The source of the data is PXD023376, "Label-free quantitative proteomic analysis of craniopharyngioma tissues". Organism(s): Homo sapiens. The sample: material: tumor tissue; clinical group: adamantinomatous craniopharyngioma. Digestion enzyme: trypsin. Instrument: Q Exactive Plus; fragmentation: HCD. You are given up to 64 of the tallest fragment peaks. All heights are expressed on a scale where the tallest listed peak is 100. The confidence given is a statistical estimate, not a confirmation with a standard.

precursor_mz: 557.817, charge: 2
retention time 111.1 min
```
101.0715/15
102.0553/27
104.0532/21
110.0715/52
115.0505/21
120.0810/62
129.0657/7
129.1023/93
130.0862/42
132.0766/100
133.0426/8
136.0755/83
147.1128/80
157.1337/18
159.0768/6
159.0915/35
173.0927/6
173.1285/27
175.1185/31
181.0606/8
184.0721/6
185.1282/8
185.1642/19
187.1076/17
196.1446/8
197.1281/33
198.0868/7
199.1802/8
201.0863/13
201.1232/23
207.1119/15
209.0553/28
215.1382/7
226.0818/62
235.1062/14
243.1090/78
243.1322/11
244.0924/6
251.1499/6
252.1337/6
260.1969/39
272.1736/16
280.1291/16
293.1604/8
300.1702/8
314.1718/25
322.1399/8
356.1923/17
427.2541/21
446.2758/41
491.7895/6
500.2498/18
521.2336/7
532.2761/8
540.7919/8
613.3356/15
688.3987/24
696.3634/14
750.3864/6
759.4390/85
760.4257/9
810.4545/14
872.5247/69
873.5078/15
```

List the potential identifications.
NQLAELWLK
Match confidence: high

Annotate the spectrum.
y1 = 147.1128 | y2 = 260.1969 | y3 = 446.2758 | y5 = 688.3987 | y6 = 759.4390 | y7 = 872.5247 | b2 = 243.1090 | b3 = 356.1923 | y1-H2O = 129.1023 | y1-NH3 = 130.0862 | y8-H2O 2+ = 491.7895 | b2-NH3 = 226.0818 | int LAE = 314.1718 | int LAEL = 427.2541 | int AELW = 500.2498 | immonium Q = 101.0715 | immonium E = 102.0553 | immonium W = 159.0915

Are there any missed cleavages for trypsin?
No.

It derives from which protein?
Myoferlin (MYOF, Q9NZM1), residues 685 to 693.